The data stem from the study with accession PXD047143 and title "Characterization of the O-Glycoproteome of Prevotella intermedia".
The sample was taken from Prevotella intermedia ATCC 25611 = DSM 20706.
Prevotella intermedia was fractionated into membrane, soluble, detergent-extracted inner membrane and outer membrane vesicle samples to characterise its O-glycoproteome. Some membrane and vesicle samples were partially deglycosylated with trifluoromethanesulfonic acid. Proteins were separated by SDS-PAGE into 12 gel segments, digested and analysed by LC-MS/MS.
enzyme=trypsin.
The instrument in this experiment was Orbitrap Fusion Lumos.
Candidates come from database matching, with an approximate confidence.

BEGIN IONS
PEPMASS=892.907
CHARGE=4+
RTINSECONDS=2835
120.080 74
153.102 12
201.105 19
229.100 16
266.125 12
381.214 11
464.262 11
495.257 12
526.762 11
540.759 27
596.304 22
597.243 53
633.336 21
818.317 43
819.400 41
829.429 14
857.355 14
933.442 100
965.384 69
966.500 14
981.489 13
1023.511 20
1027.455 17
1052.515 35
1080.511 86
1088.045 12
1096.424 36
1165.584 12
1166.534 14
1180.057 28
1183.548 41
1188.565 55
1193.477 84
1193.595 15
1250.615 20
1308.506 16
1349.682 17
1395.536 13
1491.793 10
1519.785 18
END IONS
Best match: LRDTFGENFIGVGIHQFNQSDPMFC[Cysteinyl]TNYAK (highly likely, 90%)
Chemical formula: C157H230N42O48S3
Explained intensity: 85%
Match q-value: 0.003
Observed mass: 3567.599 Da
What each peak is: 120.080: immonium F, 201.105: int PM-CO, 229.100: int PM, 266.125: int HQ, 381.214: y3+, 495.257: y4+, 540.759: b9++, 596.304: y5+, 597.243: y9++, 633.336: b5+, 818.317: y6+, 819.400: b7+, 933.442: b8+, 965.384: y7+, 966.500: b17++, 1023.511: b18++, 1052.515: a9+, 1080.511: b9+, 1096.424: y8+, 1180.057: b21-NH3++, 1188.565: b21++, 1193.477: y9+, 1193.595: b10+, 1250.615: b11+, 1308.506: y10+, 1349.682: b12+, 1395.536: y11+, 1491.793: a14+, 1519.785: b14+